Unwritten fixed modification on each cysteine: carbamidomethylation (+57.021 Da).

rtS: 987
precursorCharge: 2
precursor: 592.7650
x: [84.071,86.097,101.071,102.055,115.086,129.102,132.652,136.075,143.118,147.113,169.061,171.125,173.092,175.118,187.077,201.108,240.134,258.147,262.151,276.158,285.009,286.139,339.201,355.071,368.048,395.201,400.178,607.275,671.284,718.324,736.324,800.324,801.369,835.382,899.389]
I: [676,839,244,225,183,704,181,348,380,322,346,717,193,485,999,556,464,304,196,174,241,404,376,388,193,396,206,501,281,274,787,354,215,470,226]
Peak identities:
y(1)+ +R 175.118
y(3)+ +GY 395.201
y(5)+ +M(ox)E 671.284
y(6)+ +E 800.324
y(7)+ +V 899.389
b(3)+ +EGV 286.139
y(6)-CH4SO+ 736.324
b(2)-H2O+ 169.061
a(1)+ 102.055
a(3)+ 258.147
immonium Y 136.075
Shortlist:
#1 EGVVEM(ox)EGYR (prob. 99%)
Mods: oxidation on M6
Intensity explained: 30%
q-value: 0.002
Protein: Zinc metalloprotease ZmpB (zmpB, Q9L7Q2)
Protein's organism: Streptococcus pneumoniae
Neutral mass: 1183.515 Da
Order taken from the database: E1-V3, M6-E7, G8-Y9

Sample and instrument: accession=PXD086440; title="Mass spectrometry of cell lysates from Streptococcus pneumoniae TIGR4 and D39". The study covers Streptococcus pneumoniae TIGR4 and Streptococcus pneumoniae D39. Sample details: strain: TIGR4; genotype: wild type; material: cell lysate; extract: size-exclusion fractions 4-5, >10 kDa, SDS-PAGE band. The peptides come from proteins digested with trypsin. Mass spectrometer used: Q Exactive HF.